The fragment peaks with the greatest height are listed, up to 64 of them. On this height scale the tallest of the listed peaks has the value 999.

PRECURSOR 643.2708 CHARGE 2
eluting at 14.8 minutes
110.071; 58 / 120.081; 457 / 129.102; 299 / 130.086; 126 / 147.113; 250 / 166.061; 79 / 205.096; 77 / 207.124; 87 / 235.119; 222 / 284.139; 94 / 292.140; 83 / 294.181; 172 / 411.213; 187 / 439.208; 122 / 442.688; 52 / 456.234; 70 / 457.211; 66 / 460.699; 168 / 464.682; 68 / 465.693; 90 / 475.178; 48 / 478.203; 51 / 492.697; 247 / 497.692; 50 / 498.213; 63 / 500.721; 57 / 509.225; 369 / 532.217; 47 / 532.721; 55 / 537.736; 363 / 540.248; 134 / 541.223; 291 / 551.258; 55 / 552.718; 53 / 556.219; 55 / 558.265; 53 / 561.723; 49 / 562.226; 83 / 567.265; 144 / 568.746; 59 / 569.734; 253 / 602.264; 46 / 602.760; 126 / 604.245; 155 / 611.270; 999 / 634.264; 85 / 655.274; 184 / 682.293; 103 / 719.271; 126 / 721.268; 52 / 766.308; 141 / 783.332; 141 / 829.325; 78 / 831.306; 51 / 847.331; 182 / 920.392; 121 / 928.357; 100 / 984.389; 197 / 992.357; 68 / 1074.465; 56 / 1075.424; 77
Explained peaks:
Imm-H	110.071
Imm-F	120.081
y1-H2O	129.102
y1-NH3	130.086
y1	147.113
b2	205.096
internal PH-CO	207.124
internal PH	235.119
b5++	284.139
internal GPH	292.140
y2	294.181
a4	411.213
b4	439.208
y3	457.211
y7-CH4SO++	460.699
internal PHQD	478.203
y7++	492.697
y8-CH4SO++	509.225
y8-H2O++	532.217
y8-H2O++ isotope	532.721
y9-CH4SO++	537.736
y4-CH4SO	540.248
y8++	541.223
b5	567.265
y9++	569.734
y4	604.245
precursor-CH4SO++	611.270
precursor-H2O++	634.264
y5-CH4SO	655.274
b6	682.293
y5	719.271
y6-CH4SO	783.332
b7	829.325
y6	847.331
y7-CH4SO	920.392
b8-CH4SO	928.357
y7	984.389
b8	992.357
y9-CH4SO	1074.465
b9-CH4SO	1075.424
ID: FGPHQDM[+15.9949]M[+31.9898]FK (prob. 0.90)
Modifications: oxidation on M7 and dioxidation on M8
Theoretical neutral mass: 1284.5267 Da
Precursor error: +0.2 ppm
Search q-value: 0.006
Taxon: Escherichia coli
Neutral mass: 1284.527 Da

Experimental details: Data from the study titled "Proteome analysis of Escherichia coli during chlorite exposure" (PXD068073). Sample origin: Escherichia coli. Digestion was done with trypsin. Instrument: Orbitrap Astral.